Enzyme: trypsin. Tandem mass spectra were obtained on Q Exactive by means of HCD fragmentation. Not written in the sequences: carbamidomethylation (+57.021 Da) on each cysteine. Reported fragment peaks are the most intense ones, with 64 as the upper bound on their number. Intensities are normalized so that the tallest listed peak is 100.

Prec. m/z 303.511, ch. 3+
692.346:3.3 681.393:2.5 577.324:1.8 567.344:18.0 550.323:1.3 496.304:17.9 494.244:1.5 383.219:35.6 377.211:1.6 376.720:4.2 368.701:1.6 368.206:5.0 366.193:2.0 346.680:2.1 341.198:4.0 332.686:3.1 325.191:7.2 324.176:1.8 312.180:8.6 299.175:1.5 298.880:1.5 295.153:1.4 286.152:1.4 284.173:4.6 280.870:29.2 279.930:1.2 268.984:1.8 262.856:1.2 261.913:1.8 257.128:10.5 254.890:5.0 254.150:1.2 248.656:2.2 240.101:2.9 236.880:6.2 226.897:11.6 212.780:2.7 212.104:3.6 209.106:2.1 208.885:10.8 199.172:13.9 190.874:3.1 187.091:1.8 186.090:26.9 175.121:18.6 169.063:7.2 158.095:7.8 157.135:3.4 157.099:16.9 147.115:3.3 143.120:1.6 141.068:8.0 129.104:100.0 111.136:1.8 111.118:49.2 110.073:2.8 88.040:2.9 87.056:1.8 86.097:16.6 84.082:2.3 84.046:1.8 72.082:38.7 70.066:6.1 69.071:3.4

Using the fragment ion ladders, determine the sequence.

Neutral precursor mass: 907.511 Da, from m/z 303.511 at charge 3+.

y series, C-terminal residue first, counted from water plus a proton (19.018):
y1 175.121: +156.103 = R
y2 312.180: +137.059 = H
y3 383.219: +71.039 = A
y4 496.304: +113.085 = L/I
y5 567.344: +71.040 = A
y6 681.393: +114.049 = N
Last y ion to MH+: 227.13 = tentatively A + R, or L/I + N, or Q + V, order unknown

From these steps alone: [227.13]NALAHR. L = Leu or Ile.

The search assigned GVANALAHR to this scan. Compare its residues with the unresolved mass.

227.13: GVA, 227.127 by calculation
The peptide's calculated mass is 907.499 Da.

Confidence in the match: very strong, 99%
Peak assignments: 72.082 imm. V | 86.097 imm. L/I | 87.056 imm. N | 110.073 imm. H | 129.104 a2 | 157.099 b2 | 158.095 y1-NH3 | 175.121 y1 | 186.090 internal AN | 187.091 internal AN iso1 | 209.106 internal AH | 248.656 y4++ | 257.128 internal ANA | 284.173 y5++ | 295.153 y2-NH3 | 299.175 internal NAL | 312.180 y2 | 332.686 y6-NH3++ | 341.198 y6++ | 366.193 y3-NH3 | 368.206 y7-NH3++ | 376.720 y7++ | 383.219 y3 | 496.304 y4 | 567.344 y5 | 681.393 y6